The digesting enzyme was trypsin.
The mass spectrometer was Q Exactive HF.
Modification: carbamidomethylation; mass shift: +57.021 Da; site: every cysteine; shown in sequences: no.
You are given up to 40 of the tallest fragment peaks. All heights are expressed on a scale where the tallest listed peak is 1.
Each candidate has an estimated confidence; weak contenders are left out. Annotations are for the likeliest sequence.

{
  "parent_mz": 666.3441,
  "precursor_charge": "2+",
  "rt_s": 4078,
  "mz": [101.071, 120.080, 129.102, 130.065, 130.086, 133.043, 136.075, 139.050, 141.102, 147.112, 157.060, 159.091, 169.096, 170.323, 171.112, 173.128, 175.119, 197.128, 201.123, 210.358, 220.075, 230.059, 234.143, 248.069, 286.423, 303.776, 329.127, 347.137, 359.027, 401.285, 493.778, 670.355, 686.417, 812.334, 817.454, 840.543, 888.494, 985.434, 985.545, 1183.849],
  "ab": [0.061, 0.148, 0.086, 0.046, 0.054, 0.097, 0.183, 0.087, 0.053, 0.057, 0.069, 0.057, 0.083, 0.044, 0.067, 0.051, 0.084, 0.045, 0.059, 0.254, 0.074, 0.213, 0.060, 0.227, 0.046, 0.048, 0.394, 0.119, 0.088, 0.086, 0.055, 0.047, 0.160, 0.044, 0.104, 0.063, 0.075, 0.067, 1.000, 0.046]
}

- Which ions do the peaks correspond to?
  175.12,y1 +R
401.29,y3 +LL
686.42,y6 +GLD
817.45,y7 +M
888.49,y8 +A
985.55,y9 +P
248.07,b2 +CS
347.14,b3 +V
230.06,b2-H2O
329.13,b3-H2O
133.04,a1
220.08,a2
141.10,PA-CO internal
169.10,PA internal
171.11,GL internal
197.13,VP internal

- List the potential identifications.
  CSVPAMGLDLLR (prob. 99%)

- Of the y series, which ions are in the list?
  y1, y3, y6, y7, y8 and y9.

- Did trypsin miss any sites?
  It has none.

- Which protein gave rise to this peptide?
  Protein FAM91A1-like (LOC116288803, A0A6P8H558, Actinia tenebrosa), residues 469 to 480.

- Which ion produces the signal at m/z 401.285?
  At m/z 401.285 the ion is y3, which denotes the last 3 residues (LLR), charge 1+.